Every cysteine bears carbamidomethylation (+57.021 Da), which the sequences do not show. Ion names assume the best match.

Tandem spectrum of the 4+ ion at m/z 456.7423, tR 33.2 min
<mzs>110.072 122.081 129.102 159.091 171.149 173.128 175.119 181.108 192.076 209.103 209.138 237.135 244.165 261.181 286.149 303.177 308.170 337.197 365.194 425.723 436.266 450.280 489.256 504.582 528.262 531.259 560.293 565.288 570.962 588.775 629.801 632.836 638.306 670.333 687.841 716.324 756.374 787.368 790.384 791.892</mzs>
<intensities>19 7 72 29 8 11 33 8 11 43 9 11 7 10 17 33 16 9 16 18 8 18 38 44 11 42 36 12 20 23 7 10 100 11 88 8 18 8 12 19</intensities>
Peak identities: imm H at 110.072, imm W at 159.091, y(1) at 175.119, int. AH-28 at 181.108, int. AH at 209.103, int. HV-28 at 209.138, int. HV at 237.135, y(2)-17 at 286.149, y(2) at 303.177, int. AHV at 308.170, int. KAH at 337.197, int. KAHV at 436.266, b(4) at 450.280, y(3) at 489.256, y(12)^3 at 504.582, y(13)^3 at 528.262, y(8)^2 at 531.259, y(4) at 560.293, y(14)^3 at 570.962, y(9)^2 at 588.775, b(11)^2 at 632.836, y(10)^2 at 638.306, y(11)^2 at 687.841, y(12)^2 at 756.374, y(6) at 790.384, y(13)^2 at 791.892
Putative IDs:
* LKAHVVDRDTEAWQR: near certain
Modified residues: none; Calculated monoisotopic mass: 1822.9438 Da; Share of listed intensity explained: 77%; Bond coverage: 12 of 14; Protein's organism: Homo sapiens; Precursor neutral mass: 1822.940 Da; Order taken from the database: R8-D9, T10-E11

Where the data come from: Species sampled: Homo sapiens. Protein cleavage by trypsin. Precursors were fragmented using HCD.